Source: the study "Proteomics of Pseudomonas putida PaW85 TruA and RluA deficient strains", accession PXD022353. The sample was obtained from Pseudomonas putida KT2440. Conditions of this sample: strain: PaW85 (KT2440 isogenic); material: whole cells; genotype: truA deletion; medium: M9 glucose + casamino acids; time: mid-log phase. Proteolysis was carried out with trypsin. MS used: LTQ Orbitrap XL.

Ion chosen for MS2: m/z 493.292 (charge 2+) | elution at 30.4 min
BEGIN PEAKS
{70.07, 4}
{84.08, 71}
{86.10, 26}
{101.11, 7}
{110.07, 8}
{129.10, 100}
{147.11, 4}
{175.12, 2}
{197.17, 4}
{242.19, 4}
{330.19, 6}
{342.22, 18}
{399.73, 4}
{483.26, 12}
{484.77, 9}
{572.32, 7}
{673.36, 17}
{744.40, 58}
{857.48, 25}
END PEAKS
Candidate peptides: {"KLATAQTPR": 0.99}
PTMs: none
Bond coverage: 5 of 8
Source protein: Carbonic anhydrase (cynT, Q88RM9)
Protein's organism: Pseudomonas putida
Observed mass: 984.569 Da
Residues the ladder does not order: A5-P8
Assignments:
BEGIN PEAKS
{70.07, 4} [imm(P)]
{84.08, 71} [imm(K-NH3)]
{86.10, 26} [imm(L/I)]
{101.11, 7} [a1]
{110.07, 8} [?]
{129.10, 100} [?]
{147.11, 4} [?]
{175.12, 2} [y1]
{197.17, 4} [?]
{242.19, 4} [b2]
{330.19, 6} [?]
{342.22, 18} [?]
{399.73, 4} [?]
{483.26, 12} [y4-H2O]
{484.77, 9} [prec-NH3++]
{572.32, 7} [y5]
{673.36, 17} [y6]
{744.40, 58} [y7]
{857.48, 25} [y8]
END PEAKS